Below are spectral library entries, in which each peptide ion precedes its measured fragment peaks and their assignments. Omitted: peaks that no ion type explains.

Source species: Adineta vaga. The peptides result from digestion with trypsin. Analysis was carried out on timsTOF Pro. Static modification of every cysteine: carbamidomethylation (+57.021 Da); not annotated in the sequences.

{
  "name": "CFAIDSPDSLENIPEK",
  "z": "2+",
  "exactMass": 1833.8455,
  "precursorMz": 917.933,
  "m_z": [280.1109, 308.1058, 351.1504, 373.2093, 379.1445, 464.2343, 486.2928, 492.2293, 600.3359, 607.2511, 656.2845, 676.2756, 694.2895, 712.3541, 729.3781, 908.9198, 1044.5211, 1228.6089, 1343.6453, 1462.6488, 1527.7552],
  "abundance": [21, 36, 11, 63, 100, 26, 17, 25, 12, 62, 12, 20, 27, 9, 18, 23, 18, 29, 40, 10, 13],
  "label": ["a2", "b2", "a3", "y3", "b3", "a4", "y4", "b4", "y5", "b5", "int. PDSLEN", "b6-H2O", "b6", "y6-NH3", "y6", "precursor-H2O++", "y9", "y11", "y12", "b13", "y14"]
}
Estimated probability: 0.99

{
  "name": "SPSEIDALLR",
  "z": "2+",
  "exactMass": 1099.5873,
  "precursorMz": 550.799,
  "m_z": [254.1136, 271.1759, 288.2022, 298.2155, 330.1662, 383.1570, 401.1670, 413.2418, 429.1976, 449.7462, 472.3253, 486.2577, 498.2802, 498.7791, 507.2875, 514.2569, 541.7968, 542.2448, 569.3464, 570.3231, 587.3531, 629.2791, 700.4354, 811.4656, 813.3876, 829.4761, 898.4974, 908.4852, 916.5112, 1013.5594],
  "abundance": [4, 4, 4, 2, 2, 15, 18, 2, 4, 2, 29, 4, 3, 5, 34, 4, 5, 7, 4, 4, 68, 3, 69, 5, 2, 44, 10, 3, 100, 3],
  "label": ["b3-H2O", "y2-NH3", "y2", "int. ALL", "int. SEI", "b4-H2O", "b4", "int. IDAL", "int. EIDA", "y8-H2O++", "y4", "a5", "y9-H2O++", "y9-NH3++", "y9++", "b5", "precursor-H2O++", "int. PSEID", "y5-H2O", "y5-NH3", "y5", "b6", "y6", "y7-H2O", "b8", "y7", "y8-H2O", "b9-H2O", "y8", "y9"]
}
Estimated probability: 0.99